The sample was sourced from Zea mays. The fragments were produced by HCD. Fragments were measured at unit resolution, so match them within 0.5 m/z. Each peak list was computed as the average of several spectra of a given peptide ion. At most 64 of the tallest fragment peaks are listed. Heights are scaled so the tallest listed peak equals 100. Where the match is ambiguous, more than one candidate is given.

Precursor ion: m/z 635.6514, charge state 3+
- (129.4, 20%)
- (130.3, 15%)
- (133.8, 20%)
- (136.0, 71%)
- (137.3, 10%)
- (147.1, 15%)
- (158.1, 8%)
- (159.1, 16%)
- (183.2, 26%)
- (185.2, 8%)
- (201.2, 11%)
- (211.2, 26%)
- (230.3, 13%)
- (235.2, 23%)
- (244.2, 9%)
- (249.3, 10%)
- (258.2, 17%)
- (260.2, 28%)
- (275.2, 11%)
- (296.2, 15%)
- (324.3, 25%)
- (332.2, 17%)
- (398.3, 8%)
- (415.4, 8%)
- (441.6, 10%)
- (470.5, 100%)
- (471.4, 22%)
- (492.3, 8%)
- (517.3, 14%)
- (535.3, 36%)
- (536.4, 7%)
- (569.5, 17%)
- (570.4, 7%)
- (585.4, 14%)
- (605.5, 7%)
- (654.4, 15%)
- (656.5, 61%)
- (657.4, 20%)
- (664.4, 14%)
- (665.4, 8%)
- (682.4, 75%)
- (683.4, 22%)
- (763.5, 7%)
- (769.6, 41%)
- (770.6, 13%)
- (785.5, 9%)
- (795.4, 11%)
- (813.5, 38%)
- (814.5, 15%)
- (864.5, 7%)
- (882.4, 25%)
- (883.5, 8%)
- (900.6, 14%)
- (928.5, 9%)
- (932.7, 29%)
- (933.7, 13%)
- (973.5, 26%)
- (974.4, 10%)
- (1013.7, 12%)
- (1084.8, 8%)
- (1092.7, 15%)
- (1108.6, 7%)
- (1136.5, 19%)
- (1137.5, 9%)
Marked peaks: 147.1 [y1 +K]; 260.2 [y2 +L]; 470.5 [y4 +PI]; 569.5 [y5 +V]; 656.5 [y6 +S]; 769.6 [y7 +L]; 932.7 [y8 +Y]; 1092.7 [y9 +C(+57.02)]; 235.2 [b2 +HP]; 535.3 [b5 +DGQ]; 682.4 [b6 +F]; 813.5 [b7 +M]; 973.5 [b8 +C(+57.02)]; 1136.5 [b9 +Y]; 332.2 [b3-H2O]; 517.3 [b5-H2O]; 664.4 [b6-H2O]; 795.4 [b7-H2O]; 654.4 [a6]; 785.5 [a7]; 136.0 [immonium Y]; 471.4 [y4 13C]; 536.4 [b5 13C]; 570.4 [y5 13C]; 657.4 [y6 13C]; 665.4 [b6-H2O 13C]; 683.4 [b6 13C]; 770.6 [y7 13C]; 814.5 [b7 13C]; 933.7 [y8 13C]; 974.4 [b8 13C]; 1137.5 [b9 13C]
Best candidate: HPDGQFMC(+57.02)YLSVPILK
How sure: almost certain
Elemental formula: C87H133N21O23S2
Monoisotopic mass: 1903.9325 Da